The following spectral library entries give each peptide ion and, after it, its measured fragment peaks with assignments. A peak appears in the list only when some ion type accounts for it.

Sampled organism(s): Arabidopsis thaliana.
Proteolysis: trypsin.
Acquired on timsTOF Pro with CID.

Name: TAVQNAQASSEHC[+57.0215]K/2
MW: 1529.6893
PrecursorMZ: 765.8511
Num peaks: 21
382.210 2 b4-18
400.224 4 b4
444.212 2 y3
568.285 4 b6-17
573.260 3 y4
585.308 2 b6
630.291 3 y11^2
660.294 6 y5
679.812 8 y12^2
713.365 3 b7
747.323 24 y6
818.360 17 y7
929.405 11 y8-17
1017.446 23 y9
1070.474 2 b11-17
1087.520 2 b11
1131.467 3 y10
1241.539 17 y11-18
1259.534 5 y11
1358.619 3 y12
1530.721 100 p
Probability correct: 99%

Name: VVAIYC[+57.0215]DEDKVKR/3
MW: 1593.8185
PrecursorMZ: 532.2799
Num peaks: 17
270.189 1 b3
402.291 4 y3
516.254 5 y8-18^2
520.140 3 internal C[+57.0215]DED
530.385 7 y4
597.795 2 y9-18^2
598.285 3 y9-17^2
628.390 3 y5-17
690.353 2 y11-17^2
698.861 48 y11^2
748.390 3 y12^2
756.452 2 y6-18
774.465 5 y6
889.492 3 y7
1049.520 41 y8
1212.583 100 y9
1325.674 40 y10
Probability correct: 99%

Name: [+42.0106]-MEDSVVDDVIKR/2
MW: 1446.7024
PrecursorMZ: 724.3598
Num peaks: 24
332.113 14 internal EDS
416.297 4 y3
418.124 6 b3
422.754 4 y7^2
487.156 30 b4-18
505.173 15 b4
515.363 14 y4
515.812 3 y9^2
573.324 17 y10^2
586.229 28 b5-18
604.246 4 b5
628.840 11 y11-18^2
630.400 27 y5
637.834 10 y11^2
727.408 7 y6-18
745.431 33 y6
826.486 3 y7-18
827.473 3 y7-17
844.502 84 y7
933.357 2 b8
943.569 50 y8
1030.603 13 y9
1145.627 20 y10
1447.726 100 p
Probability correct: 99%